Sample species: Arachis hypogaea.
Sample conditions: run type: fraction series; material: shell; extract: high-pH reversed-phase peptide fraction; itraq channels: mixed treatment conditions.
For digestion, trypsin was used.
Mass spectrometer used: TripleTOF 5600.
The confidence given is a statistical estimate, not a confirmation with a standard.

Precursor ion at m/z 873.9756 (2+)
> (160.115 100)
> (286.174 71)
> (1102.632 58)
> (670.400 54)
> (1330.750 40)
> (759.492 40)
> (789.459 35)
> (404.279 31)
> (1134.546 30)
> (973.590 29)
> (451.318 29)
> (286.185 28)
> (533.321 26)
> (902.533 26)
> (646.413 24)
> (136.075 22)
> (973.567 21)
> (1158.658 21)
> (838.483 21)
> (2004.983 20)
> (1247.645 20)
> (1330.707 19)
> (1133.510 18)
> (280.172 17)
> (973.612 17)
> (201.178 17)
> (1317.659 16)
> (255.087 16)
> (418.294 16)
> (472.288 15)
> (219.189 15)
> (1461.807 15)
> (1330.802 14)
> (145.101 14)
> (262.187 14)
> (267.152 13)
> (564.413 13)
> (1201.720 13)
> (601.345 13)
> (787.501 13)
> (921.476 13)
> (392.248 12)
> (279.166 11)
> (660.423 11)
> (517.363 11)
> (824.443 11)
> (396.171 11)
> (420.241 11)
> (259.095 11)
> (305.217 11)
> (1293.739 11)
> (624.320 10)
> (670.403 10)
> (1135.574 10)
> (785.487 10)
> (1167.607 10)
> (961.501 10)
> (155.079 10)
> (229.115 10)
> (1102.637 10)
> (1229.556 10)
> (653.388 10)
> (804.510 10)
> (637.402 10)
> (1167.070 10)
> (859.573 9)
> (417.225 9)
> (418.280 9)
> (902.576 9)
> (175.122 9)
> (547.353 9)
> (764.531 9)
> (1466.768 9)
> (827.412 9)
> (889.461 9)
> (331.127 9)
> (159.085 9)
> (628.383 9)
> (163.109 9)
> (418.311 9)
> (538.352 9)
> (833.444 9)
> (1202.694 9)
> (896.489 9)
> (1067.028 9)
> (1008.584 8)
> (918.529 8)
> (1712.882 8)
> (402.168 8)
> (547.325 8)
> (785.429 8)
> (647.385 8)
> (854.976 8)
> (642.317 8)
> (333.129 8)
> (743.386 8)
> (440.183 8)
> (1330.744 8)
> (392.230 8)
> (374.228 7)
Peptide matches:
1) [iTRAQ8plex]-LEIELAEVEMPGL [near certain]
Mods: an iTRAQ 8-plex tag on the N-terminus; Molecular formula: C71[13C]7H131N16[15N]O25S; Precursor mass error: -3.5 ppm; Backbone bonds with an ion: 9 of 12; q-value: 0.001; Neutral mass: 1745.937 Da
Fragment assignments: y3 (286.174) | y4 (417.225) | b1 (418.294) | b3 (660.423) | b4 (789.459) | y8-H2O (827.412) | b5 (902.533) | b6 (973.590) | b7 (1102.632) | b8 (1201.720) | b9 (1330.744) | b10 (1461.807)